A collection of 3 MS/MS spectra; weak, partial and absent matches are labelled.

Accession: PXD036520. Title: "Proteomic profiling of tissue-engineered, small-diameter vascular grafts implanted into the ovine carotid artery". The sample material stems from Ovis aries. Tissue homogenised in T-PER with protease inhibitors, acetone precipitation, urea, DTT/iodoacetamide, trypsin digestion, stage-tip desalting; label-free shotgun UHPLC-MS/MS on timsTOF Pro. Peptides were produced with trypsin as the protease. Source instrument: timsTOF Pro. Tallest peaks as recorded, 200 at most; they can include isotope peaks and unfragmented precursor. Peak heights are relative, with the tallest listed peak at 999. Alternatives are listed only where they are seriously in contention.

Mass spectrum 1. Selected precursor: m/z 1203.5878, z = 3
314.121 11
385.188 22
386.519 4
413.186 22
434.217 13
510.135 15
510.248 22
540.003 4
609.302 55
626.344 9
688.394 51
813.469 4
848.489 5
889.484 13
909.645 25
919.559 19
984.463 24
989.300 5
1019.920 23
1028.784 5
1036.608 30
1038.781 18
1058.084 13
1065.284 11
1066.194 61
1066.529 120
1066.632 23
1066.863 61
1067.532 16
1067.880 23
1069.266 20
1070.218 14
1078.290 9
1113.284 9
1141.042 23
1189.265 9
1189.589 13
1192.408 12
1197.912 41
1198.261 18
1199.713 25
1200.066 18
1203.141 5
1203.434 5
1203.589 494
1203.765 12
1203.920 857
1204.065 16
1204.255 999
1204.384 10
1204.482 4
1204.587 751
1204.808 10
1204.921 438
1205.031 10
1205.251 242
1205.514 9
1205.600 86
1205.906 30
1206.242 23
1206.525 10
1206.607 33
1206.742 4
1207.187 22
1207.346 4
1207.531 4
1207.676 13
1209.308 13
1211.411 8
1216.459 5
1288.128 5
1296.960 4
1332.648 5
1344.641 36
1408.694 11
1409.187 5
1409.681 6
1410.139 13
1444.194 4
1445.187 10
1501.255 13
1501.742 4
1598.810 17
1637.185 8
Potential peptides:
  C[Pyro-carbamidomethyl]GLVPVLAENYETEGTDC[Carbamidomethyl]KDTPEKGYLAVAVVK	tentative
Labelled peaks: 919.559 (y9) | 889.484 (y16 2+) | 1408.694 (y25 2+) | 1444.194 (y26 2+) | 1598.810 (y29 2+) | 314.121 (b3) | 413.186 (b4) | 510.248 (b5) | 609.302 (b6) | 1197.912 (precursor-NH3 3+) | 1203.589 (precursor 3+) | 1203.920 (precursor 3+ isotope) | 1204.255 (precursor 3+ 2nd isotope) | 1204.587 (precursor 3+ 3rd isotope) | 1409.187 (y25 2+ isotope) | 1409.681 (y25 2+ 2nd isotope)

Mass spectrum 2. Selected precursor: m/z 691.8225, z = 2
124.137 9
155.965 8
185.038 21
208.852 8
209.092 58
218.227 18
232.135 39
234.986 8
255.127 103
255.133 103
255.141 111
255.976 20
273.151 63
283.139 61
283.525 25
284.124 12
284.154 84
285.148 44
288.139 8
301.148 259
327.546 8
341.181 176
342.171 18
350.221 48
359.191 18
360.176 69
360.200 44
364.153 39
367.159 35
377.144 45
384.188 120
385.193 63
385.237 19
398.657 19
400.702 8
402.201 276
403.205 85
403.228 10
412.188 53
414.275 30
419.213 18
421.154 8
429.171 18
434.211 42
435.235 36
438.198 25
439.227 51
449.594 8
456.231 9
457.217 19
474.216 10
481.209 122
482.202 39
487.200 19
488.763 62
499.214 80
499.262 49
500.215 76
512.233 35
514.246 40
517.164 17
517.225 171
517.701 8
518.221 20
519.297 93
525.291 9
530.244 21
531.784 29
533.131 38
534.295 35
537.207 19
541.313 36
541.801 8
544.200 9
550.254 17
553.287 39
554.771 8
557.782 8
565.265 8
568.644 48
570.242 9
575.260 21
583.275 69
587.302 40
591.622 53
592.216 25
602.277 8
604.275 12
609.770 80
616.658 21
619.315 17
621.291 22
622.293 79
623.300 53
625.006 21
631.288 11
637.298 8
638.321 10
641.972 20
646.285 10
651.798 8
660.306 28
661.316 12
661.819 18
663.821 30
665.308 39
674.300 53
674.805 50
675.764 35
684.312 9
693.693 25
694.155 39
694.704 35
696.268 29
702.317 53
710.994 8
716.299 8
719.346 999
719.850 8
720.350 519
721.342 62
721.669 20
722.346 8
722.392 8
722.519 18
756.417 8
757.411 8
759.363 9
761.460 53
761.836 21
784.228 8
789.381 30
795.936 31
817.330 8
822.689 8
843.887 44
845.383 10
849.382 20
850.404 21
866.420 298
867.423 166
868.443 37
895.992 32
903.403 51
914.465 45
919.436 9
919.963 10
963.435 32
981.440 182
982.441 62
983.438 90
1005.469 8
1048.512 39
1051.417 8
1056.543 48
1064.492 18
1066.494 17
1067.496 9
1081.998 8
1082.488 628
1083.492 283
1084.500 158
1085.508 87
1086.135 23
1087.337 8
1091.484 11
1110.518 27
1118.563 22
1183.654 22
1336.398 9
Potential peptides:
  [Carbamyl]-GTVTDFPGFNER	tentative
Labelled peaks: 622.293 (y5) | 719.346 (y6) | 360.176 (y6 2+) | 866.420 (y7) | 981.440 (y8) | 1082.488 (y9) | 301.148 (b3) | 402.201 (b4) | 517.225 (b5) | 702.317 (y6-NH3) | 849.382 (y7-NH3) | 963.435 (y8-H2O) | 283.139 (b3-H2O) | 384.188 (b4-H2O) | 499.214 (b5-H2O) | 646.285 (b6-H2O) | 385.193 (b4-H2O isotope) | 403.205 (b4 isotope) | 623.300 (y5 isotope) | 720.350 (y6 isotope) | 867.423 (y7 isotope) | 982.441 (y8 isotope) | 1083.492 (y9 isotope) | 1084.500 (y9 2nd isotope) | 1085.508 (y9 3rd isotope)

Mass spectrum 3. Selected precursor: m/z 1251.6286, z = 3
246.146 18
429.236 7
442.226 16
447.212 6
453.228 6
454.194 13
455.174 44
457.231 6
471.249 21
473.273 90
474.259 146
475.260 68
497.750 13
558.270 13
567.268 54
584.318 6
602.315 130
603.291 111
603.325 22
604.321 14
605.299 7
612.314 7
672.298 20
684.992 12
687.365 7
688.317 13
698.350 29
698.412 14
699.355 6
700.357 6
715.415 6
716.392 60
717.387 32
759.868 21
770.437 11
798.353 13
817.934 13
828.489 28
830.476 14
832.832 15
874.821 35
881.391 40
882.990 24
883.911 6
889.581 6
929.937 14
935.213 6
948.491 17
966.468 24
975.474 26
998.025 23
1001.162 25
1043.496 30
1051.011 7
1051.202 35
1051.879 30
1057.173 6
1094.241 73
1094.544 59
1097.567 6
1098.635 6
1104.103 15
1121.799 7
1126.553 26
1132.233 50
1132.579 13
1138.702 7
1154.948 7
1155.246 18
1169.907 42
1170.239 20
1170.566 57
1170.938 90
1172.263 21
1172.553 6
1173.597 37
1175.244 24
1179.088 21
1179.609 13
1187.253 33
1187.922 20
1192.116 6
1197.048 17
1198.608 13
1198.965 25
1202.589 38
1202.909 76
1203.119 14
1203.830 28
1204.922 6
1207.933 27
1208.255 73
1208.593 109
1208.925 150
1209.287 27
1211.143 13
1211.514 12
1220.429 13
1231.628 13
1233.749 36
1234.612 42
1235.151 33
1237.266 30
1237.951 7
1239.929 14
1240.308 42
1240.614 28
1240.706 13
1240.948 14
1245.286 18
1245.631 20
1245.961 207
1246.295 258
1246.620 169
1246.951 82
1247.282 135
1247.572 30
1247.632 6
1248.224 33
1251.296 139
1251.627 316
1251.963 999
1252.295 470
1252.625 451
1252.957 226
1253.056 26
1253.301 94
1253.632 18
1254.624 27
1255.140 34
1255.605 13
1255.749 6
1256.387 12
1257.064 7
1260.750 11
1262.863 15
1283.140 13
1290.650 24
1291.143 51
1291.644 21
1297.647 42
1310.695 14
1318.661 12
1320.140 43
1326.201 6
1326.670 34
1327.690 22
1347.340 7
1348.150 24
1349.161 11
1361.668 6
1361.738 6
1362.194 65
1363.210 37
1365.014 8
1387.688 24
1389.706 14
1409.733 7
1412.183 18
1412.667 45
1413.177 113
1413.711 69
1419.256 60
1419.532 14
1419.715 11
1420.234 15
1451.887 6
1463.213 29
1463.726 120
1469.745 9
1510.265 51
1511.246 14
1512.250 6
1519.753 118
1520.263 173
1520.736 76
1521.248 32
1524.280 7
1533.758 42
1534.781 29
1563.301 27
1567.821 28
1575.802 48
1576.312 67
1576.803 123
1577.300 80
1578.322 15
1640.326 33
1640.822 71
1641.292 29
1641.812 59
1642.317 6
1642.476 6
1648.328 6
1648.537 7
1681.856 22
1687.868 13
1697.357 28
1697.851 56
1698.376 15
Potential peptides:
  TIDDLEETLASAKEENVEIHQTLDQ[Deamidated]TLLELNNL	tentative
  TIDDLEETLASAKEENVEIHQTLDQTLLELN[Deamidated]NL	speculative
Too few site-determining ions to place the modification firmly.
Labelled peaks (best match): 246.146 (y2) | 473.273 (y4) | 602.315 (y5) | 828.489 (y7) | 1173.597 (y10) | 1283.140 (y22 2+) | 1326.670 (y23 2+) | 1362.194 (y24 2+) | 1533.758 (y27 2+) | 558.270 (b5) | 1387.688 (b13) | 929.937 (b17 2+) | 1051.011 (b19 2+) | 1290.650 (b23 2+) | 1348.150 (b24 2+) | 1412.667 (b25 2+) | 1463.213 (b26 2+) | 1519.753 (b27 2+) | 1697.357 (b30 2+) | 817.934 (y14-H2O 2+) | 1409.733 (y25-H2O 2+) | 798.353 (b7-H2O) | 1170.566 (b11-H2O) | 1511.246 (b27-NH3 2+) | 1245.961 (precursor-NH3 3+) | 1251.627 (precursor 3+) | 457.231 (int IDDL) | 1246.295 (precursor-NH3 3+ isotope) | 1246.620 (precursor-NH3 3+ 2nd isotope) | 1246.951 (precursor-NH3 3+ 3rd isotope) | 1251.963 (precursor 3+ isotope) | 1252.295 (precursor 3+ 2nd isotope) | 1252.625 (precursor 3+ 3rd isotope) | 1291.143 (b23 2+ isotope) | 1291.644 (b23 2+ 2nd isotope) | 1413.177 (b25 2+ isotope) | 1520.263 (b27 2+ isotope) | 1697.851 (b30 2+ isotope)